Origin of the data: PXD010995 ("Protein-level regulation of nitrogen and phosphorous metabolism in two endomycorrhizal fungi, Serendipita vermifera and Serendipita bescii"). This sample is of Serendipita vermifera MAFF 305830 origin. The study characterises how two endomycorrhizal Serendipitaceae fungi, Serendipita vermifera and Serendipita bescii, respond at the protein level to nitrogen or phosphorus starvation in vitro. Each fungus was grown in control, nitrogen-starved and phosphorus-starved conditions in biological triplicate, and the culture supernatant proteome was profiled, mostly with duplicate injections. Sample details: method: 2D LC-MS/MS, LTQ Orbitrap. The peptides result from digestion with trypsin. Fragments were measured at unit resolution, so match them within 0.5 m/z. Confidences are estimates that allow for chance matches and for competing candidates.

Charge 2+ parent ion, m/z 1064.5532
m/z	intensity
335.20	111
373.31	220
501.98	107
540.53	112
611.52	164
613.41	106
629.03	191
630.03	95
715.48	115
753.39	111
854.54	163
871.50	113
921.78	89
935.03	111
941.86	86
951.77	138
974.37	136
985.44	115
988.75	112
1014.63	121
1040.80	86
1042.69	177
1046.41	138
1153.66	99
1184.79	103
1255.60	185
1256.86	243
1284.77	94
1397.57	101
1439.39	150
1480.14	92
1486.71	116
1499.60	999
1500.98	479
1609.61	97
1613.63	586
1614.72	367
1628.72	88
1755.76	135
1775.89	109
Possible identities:
1. [Acetyl]-SVASKNPFALLNEAAAEPEK [0.90]
Modified residues: acetylation on the N-terminus
Calculated monoisotopic mass: 2127.0848 Da
Mass error: +3.3 ppm
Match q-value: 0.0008
Observed mass: 2127.092 Da
Order not shown by the fragments: S1-S4, P7-F8, A9-N12, P18-K20
Peak identities:
335.20	111	?
373.31	220	y3
501.98	107	y4
540.53	112	?
611.52	164	?
613.41	106	?
629.03	191	b6
630.03	95	b6 isotope
715.48	115	y7
753.39	111	?
854.54	163	?
871.50	113	y16(2+)
921.78	89	?
935.03	111	?
941.86	86	?
951.77	138	?
974.37	136	?
985.44	115	?
988.75	112	?
1014.63	121	?
1040.80	86	?
1042.69	177	?
1046.41	138	?
1153.66	99	b11-NH3
1184.79	103	?
1255.60	185	y12
1256.86	243	?
1284.77	94	b12
1397.57	101	?
1439.39	150	?
1480.14	92	?
1486.71	116	?
1499.60	999	y14
1500.98	479	?
1609.61	97	b16-NH3
1613.63	586	y15
1614.72	367	y15 isotope
1628.72	88	?
1755.76	135	b17
1775.89	109	?